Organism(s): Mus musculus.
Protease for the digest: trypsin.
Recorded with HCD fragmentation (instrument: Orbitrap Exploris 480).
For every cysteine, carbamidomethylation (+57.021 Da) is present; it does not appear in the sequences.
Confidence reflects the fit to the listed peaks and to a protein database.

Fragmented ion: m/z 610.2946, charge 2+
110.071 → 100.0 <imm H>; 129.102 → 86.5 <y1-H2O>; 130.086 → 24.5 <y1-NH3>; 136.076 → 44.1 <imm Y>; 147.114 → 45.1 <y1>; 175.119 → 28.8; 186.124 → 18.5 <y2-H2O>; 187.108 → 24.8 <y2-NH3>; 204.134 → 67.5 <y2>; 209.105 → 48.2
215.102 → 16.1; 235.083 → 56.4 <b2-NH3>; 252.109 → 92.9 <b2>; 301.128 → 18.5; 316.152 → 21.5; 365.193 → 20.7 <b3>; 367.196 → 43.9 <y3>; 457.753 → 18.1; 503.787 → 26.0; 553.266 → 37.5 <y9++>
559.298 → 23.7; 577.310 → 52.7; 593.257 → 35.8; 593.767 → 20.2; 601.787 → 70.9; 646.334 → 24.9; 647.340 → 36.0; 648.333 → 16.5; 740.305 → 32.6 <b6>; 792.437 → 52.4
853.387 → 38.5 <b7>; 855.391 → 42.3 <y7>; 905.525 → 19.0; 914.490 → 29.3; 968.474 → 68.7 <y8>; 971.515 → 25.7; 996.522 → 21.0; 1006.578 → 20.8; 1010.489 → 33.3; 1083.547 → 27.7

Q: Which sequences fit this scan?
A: NHLDEMLYGK
Confidence: confident